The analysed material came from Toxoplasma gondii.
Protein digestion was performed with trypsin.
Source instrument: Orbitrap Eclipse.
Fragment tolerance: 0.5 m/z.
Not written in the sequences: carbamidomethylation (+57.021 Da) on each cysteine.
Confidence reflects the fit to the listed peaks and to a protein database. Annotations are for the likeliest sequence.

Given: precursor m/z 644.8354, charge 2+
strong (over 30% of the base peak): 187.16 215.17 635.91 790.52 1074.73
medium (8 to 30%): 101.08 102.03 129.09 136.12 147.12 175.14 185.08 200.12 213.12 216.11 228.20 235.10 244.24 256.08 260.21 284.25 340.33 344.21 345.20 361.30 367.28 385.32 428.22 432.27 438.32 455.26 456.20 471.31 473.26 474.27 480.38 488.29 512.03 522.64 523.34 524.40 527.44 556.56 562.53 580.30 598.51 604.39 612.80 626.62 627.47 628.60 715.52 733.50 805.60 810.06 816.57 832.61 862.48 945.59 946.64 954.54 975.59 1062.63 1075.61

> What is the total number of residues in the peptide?
It contains 11 residues.

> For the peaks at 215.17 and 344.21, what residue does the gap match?
A gap of 129.04 fits glutamate (E), residue mass 129.04.

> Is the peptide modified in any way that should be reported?
Modifications to report: none.

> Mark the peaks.
187.16 is a2, 635.91 is precursor-H2O^2+, 215.17 is b2, 1074.73 is y9, 816.57 is y7 or b7, 129.09 is y1-H2O, 1075.61 is y9 13C, 945.59 is y8, 473.26 is b4 or y4, 345.20 is y3, 244.24 is y2, 147.12 is y1, 715.52 is y6, 946.64 is y8 13C, 344.21 is b3, 455.26 is b4-H2O or y4-H2O

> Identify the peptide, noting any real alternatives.
TLEETEIQTPK [0.99]

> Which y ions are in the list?
y1, y2, y3, y6, y8 and y9.

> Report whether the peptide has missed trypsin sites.
The peptide contains none.

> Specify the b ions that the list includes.
b2 and b3.